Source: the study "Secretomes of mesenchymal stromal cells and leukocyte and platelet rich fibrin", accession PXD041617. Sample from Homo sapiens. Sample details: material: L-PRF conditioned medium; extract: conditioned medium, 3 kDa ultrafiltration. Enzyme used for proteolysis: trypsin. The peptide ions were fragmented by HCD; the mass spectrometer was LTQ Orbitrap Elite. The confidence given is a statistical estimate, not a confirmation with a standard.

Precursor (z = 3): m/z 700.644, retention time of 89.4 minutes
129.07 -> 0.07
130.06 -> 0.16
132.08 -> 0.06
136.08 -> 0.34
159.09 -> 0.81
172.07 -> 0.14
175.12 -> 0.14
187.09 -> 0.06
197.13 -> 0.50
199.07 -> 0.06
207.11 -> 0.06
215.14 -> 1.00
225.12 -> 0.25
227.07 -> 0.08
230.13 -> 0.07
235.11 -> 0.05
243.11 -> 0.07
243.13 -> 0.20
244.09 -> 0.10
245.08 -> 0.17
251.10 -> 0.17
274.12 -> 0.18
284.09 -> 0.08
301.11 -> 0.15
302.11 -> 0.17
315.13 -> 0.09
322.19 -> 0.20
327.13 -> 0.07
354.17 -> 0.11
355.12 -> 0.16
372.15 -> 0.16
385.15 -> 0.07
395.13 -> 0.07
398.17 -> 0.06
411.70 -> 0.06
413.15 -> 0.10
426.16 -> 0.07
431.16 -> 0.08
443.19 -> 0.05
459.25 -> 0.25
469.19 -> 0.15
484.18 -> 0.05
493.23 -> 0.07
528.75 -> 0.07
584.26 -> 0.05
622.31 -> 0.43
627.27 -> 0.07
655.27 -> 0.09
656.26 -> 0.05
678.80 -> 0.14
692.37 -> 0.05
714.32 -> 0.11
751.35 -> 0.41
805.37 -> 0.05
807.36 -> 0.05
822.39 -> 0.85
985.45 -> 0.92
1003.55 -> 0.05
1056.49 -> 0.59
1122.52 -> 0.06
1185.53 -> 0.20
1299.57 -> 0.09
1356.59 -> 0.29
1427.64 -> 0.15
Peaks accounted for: 129.07 = AG internal | 136.08 = imm Y | 159.09 = imm W | 172.07 = GN internal | 175.12 = y1 | 207.11 = AY-28 internal | 215.14 = a2 | 225.12 = b2-18 | 227.07 = ED-18 internal | 230.13 = y3^2 | 235.11 = AY internal | 243.11 = AGN internal | 243.13 = b2 | 244.09 = NE internal | 245.08 = ED internal | 274.12 = DW-28 internal | 301.11 = GNE internal | 302.11 = DW internal | 315.13 = NEA internal | 322.19 = y2 | 354.17 = b3-18 | 372.15 = AGNE internal | 411.70 = y6^2 | 413.15 = EDW-18 internal | 431.16 = EDW internal | 459.25 = y3 | 469.19 = b4-18 | 493.23 = y7^2 | 528.75 = y8^2 | 584.26 = y9-18^2 | 622.31 = y4 | 655.27 = b5-18 | 678.80 = y11^2 | 714.32 = y12^2 | 751.35 = y5 | 805.37 = y6-17 | 807.36 = y13^2 | 822.39 = y6 | 985.45 = y7 | 1056.49 = y8 | 1185.53 = y9 | 1299.57 = y10 | 1356.59 = y11 | 1427.64 = y12
Best match: ELEDWAGNEAYAEYHFR
How sure: 99%
Modified residues: none | Molecular formula: C95H126N24O31 | Matched intensity: 83% | Bond coverage: 14 of 16 | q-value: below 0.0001 | Protein match: Fibrinogen alpha chain (FGA, P02671) | Protein positions: 727-743 | Neutral mass: 2098.910 Da | Order taken from the database: E1-L2, E3-D4